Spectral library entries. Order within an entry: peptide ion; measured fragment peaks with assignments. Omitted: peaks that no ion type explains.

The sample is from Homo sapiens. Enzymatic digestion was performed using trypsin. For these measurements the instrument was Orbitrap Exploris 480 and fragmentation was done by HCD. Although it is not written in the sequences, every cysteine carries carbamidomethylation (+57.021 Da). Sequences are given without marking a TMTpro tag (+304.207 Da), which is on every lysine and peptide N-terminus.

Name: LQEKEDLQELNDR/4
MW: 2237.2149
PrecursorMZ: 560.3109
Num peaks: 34
112.09 67 imm. R-17
158.09 82 y1-17
175.12 645 y1
227.07 97 int. ED-18
240.10 59 int. QE-18
242.15 79 int. LQ
245.08 78 int. ED
258.11 98 int. QE
273.12 83 y2-17
290.15 89 y2
305.21 715 cleaved tag
378.69 107 y6-18(2+)
387.16 139 y3-17
390.30 188 a1
404.19 274 y3
418.30 999 b1
517.27 515 y4
544.34 56 int. EK-18
545.84 111 b4-17(2+)
546.36 499 b2
554.35 364 b4(2+)
562.35 110 int. EK
618.88 123 b5(2+)
628.31 118 y5-18
646.32 608 y5
675.40 158 b3
676.39 729 b6(2+)
677.38 169 int. KED
756.36 65 y6-18
757.35 283 y6-17
774.37 372 y6
806.42 95 int. EKED
887.46 105 y7
1002.49 61 y8
Probability correct: 99%

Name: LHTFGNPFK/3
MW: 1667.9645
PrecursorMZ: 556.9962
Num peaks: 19
110.07 849 imm. H
120.08 263 imm. F
239.11 54 int. HT
278.18 445 b2(2+)
305.21 391 cleaved tag
319.70 272 b3-18(2+)
328.71 257 b3(2+)
348.22 89 y3(2+)
390.30 245 a1
418.30 975 b1
430.75 94 b5(2+)
451.32 999 y1
487.77 59 b6(2+)
527.36 97 a2
555.36 225 b2
598.39 331 y2
656.40 64 b3
695.44 411 y3
866.51 51 y5
Probability correct: 99%

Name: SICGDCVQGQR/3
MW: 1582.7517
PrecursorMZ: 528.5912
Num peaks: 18
112.09 179 imm. R-17
158.09 244 y1-17
175.12 999 y1
305.21 567 cleaved tag
333.09 200 int. CGD
360.20 403 y3
392.25 903 b1
470.25 99 y4-18
471.23 196 y4-17
477.34 241 a2
487.32 125 b2-18
488.26 645 y4
505.33 698 b2
587.33 272 y5
665.36 215 b3
747.36 272 y6
837.41 246 b5
919.40 223 y8
Probability correct: 99%

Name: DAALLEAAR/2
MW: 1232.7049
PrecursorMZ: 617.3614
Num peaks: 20
112.09 114 imm. R-17
158.09 242 y1-17
175.12 999 y1
229.13 107 y2-17
246.16 75 y2
256.17 84 int. AAL
300.17 72 y3-17
305.21 188 cleaved tag
317.19 434 y3
420.24 148 b1
446.24 92 y4
491.28 110 b2
559.32 69 y5
562.32 350 b3
672.40 69 y6
675.40 502 b4
743.44 72 y7
788.48 150 b5
814.48 954 y8
917.53 86 b6
Probability correct: 99%

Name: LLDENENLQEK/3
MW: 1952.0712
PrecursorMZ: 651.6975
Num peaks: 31
200.14 121 int. NL-28
216.10 42 int. EN-28
226.08 236 int. EN-18
227.07 51 int. DE-18
228.13 47 int. NL
229.12 48 int. LD
242.15 63 int. LQ
244.09 196 int. EN
245.08 117 int. DE
305.21 346 cleaved tag
345.71 116 y3-18(2+)
390.30 174 a1
418.30 834 b1
451.32 999 y1
503.39 46 a2
531.38 588 b2
562.35 180 y2-18
580.36 758 y2
646.41 937 b3
690.41 83 y3-18
691.39 282 y3-17
708.42 333 y3
747.46 120 a4
775.45 618 b4
821.50 70 y4
861.50 62 a5
889.49 394 b5
990.54 55 a6
1018.54 175 b6
1115.56 45 b7-17
1132.58 163 b7
Probability correct: 99%

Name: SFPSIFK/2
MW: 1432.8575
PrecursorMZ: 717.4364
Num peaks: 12
120.08 60 imm. F
305.21 339 cleaved tag
364.25 72 a1
392.25 553 b1
451.32 999 y1
511.32 76 a2
539.31 126 b2
598.39 123 y2
723.40 74 b4
808.49 54 a5
836.48 55 b5
895.56 133 y5
Probability correct: 98%